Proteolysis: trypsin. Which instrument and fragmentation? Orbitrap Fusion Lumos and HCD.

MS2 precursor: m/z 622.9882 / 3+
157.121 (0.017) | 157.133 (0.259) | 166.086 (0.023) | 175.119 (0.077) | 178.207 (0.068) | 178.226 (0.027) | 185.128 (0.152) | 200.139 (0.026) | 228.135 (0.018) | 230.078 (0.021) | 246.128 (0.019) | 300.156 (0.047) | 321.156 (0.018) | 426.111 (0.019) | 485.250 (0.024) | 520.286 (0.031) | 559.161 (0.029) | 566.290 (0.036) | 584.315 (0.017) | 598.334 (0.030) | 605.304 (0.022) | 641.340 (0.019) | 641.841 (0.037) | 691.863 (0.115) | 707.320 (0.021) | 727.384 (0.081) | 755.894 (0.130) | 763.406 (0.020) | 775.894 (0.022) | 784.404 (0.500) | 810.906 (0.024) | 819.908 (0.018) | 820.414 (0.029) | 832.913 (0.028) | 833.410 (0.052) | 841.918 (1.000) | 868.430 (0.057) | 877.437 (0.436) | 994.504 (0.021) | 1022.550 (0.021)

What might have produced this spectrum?
LADGGATNQGRVEIFYR
Estimated confidence: very high, 99%

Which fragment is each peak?
175.119 y1, 485.250 y3, 598.334 y4, 727.384 y5, 520.286 y8++, 584.315 y9++, 641.340 y10++, 755.894 y13++, 784.404 y14++, 841.918 y15++, 877.437 y16++, 185.128 b2, 300.156 b3, 691.863 b14++, 321.156 y2-NH3, 1022.550 y8-NH3, 775.894 y14-NH3++, 832.913 y15-H2O++, 833.410 y15-NH3++, 868.430 y16-H2O++, 157.133 a2, 230.078 internal DGG